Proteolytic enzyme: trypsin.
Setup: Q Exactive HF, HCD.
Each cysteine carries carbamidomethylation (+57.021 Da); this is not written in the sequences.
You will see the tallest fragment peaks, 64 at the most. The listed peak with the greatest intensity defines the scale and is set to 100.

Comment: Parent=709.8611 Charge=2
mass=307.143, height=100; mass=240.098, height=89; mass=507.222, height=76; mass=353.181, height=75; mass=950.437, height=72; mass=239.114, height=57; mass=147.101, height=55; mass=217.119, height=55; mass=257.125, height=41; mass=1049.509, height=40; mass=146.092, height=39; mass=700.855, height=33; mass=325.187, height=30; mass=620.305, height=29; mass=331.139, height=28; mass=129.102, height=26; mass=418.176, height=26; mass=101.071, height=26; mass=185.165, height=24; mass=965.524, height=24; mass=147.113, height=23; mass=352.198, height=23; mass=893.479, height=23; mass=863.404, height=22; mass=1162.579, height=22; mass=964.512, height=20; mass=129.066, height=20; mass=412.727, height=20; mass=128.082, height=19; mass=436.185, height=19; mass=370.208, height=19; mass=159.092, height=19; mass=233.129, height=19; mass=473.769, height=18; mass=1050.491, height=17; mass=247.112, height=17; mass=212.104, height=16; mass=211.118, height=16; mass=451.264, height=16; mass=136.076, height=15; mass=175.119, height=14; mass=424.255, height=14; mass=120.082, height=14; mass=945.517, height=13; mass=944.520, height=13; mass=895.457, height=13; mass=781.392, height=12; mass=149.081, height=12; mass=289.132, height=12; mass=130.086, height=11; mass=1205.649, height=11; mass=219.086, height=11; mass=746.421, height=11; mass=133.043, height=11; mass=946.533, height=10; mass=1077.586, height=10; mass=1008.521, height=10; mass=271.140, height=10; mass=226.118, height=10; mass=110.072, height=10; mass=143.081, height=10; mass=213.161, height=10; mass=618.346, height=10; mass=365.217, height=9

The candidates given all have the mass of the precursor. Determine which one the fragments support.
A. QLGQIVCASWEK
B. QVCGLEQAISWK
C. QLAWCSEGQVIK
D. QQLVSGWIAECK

Choice D, QQLVSGWIAECK.

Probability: 99%
Fragment matches:
mz,ion
147.113,y1 +K
307.143,y2 +C
436.185,y3 +E
507.222,y4 +A
620.305,y5 +I
863.404,y7 +GW
950.437,y8 +S
1049.509,y9 +V
1162.579,y10 +L
257.125,b2 +QQ
370.208,b3 +L
129.102,y1-H2O
130.086,y1-NH3
289.132,y2-H2O
418.176,y3-H2O
239.114,b2-H2O
240.098,b2-NH3
352.198,b3-H2O
353.181,b3-NH3
451.264,b4-H2O
781.392,b7-H2O
895.457,b8-NH3
965.524,b9-H2O
101.071,a1
700.855,parent-H2O++
185.165,int LV-CO
213.161,int LV
331.139,int SGW
133.043,immonium C(cam)
159.092,immonium W